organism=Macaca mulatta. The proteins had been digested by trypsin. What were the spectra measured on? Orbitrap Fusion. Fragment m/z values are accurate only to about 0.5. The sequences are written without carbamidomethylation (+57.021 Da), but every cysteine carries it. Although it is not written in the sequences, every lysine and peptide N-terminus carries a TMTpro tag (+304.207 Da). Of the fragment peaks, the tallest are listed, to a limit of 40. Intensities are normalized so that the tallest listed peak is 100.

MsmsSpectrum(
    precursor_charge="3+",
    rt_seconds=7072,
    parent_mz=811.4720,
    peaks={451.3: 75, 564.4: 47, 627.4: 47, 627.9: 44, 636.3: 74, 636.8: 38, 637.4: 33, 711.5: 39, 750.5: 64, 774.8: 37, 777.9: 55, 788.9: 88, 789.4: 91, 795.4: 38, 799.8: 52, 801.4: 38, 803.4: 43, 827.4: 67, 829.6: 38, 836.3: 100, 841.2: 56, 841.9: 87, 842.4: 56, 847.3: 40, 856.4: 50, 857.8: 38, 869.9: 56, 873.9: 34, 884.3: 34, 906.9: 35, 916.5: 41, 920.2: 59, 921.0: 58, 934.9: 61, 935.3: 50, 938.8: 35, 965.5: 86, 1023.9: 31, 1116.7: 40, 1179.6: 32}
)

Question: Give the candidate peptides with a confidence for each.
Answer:
* PLVQNFLHSVNEWLK, 99%

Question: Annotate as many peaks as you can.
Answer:
  789.4 y(10)++
  841.9 b(12)++
  451.3 y(1)
  750.5 y(3)
  934.9 b(13)++
  777.9 b(11)++
  856.4 b(5)
  627.4 b(8)++
  564.4 y(2)
  1116.7 b(7)
  1179.6 y(7)

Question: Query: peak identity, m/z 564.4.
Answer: That peak, m/z 564.4, is y(2): the last 2 residues (LK), charge 1+.

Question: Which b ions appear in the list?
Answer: b5, b7, b8, b11, b12 and b13.